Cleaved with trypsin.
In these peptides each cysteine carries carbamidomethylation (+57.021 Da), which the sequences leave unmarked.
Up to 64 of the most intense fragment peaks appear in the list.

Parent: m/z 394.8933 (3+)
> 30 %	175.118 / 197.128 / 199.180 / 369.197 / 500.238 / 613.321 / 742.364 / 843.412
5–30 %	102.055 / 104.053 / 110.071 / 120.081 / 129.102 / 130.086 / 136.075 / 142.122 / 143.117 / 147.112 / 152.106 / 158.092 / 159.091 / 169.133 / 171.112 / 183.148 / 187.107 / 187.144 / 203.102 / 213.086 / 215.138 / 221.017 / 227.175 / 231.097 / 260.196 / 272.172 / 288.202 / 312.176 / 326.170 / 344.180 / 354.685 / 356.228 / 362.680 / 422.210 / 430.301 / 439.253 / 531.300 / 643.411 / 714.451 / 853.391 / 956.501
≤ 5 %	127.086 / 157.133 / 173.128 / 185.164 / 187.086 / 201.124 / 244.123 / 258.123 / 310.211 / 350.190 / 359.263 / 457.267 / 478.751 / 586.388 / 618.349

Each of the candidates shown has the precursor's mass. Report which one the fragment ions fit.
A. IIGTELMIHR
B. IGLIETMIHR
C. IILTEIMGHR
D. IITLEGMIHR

C - IILTEIMGHR.

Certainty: almost certain, 99%
Annotation:
imm E 102.055
imm M 104.053
imm H 110.071
y1-NH3 158.092
y1 175.118
int LT-CO 187.144
int LT-H2O 197.128
a2 199.180
int TE-CO 203.102
int TE-H2O 213.086
int LT 215.138
b2 227.175
int TE 231.097
y2 312.176
int LTE-H2O 326.170
int LTE 344.180
y6-H2O²⁺ 362.680
y3 369.197
y7²⁺ 422.210
int ILTE 457.267
y8²⁺ 478.751
y4 500.238
y5 613.321
y6 742.364
y7 843.412
y8 956.501